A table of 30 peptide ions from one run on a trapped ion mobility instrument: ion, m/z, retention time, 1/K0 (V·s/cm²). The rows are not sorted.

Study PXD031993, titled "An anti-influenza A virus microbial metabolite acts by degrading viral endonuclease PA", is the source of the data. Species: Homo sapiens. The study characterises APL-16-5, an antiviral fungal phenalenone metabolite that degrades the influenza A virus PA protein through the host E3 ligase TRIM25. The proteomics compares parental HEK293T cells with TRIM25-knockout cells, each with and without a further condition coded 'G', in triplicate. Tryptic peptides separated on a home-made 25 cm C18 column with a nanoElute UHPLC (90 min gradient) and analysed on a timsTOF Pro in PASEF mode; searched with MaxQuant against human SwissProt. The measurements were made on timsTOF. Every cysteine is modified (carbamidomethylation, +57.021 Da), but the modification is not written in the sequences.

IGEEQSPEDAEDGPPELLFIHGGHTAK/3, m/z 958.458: 51.4 min, 1/K0 1.188
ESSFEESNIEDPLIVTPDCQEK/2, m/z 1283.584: 59.7 min, 1/K0 1.303
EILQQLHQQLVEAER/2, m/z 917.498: 54.5 min, 1/K0 1.160
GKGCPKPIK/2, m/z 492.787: 2.3 min, 1/K0 0.817
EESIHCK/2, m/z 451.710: 4.5 min, 1/K0 0.778
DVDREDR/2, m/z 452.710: 1.2 min, 1/K0 0.777
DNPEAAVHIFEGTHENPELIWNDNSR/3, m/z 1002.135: 61.7 min, 1/K0 1.094
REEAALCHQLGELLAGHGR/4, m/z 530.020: 46.0 min, 1/K0 0.832
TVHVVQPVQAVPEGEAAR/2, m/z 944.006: 29.4 min, 1/K0 1.187
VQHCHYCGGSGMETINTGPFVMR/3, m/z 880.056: 40.6 min, 1/K0 0.985
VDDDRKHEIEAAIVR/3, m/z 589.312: 21.5 min, 1/K0 0.885
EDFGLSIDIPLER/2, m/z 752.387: 76.9 min, 1/K0 1.026
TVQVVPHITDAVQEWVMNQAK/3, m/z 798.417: 77.4 min, 1/K0 0.945
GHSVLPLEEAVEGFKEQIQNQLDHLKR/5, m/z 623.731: 83.3 min, 1/K0 0.881
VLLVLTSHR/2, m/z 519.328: 34.4 min, 1/K0 0.890
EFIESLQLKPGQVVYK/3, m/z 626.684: 55.1 min, 1/K0 0.892
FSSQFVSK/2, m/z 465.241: 21.6 min, 1/K0 0.804
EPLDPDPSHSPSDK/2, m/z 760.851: 13.1 min, 1/K0 1.014
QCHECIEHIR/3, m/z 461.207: 7.7 min, 1/K0 0.769
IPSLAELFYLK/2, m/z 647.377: 85.2 min, 1/K0 0.982
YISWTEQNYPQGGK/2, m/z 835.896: 36.6 min, 1/K0 1.056
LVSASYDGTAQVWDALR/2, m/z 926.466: 65.1 min, 1/K0 1.129
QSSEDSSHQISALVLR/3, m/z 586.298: 39.4 min, 1/K0 0.807
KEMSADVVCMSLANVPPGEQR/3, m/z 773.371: 48.1 min, 1/K0 0.937
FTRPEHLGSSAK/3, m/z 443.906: 8.2 min, 1/K0 0.802
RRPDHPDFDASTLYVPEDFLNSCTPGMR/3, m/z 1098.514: 64.7 min, 1/K0 1.097
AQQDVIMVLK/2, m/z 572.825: 46.1 min, 1/K0 0.944
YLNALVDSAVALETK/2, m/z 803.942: 69.1 min, 1/K0 1.167
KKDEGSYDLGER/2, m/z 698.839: 8.2 min, 1/K0 0.965
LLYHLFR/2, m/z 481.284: 42.4 min, 1/K0 0.857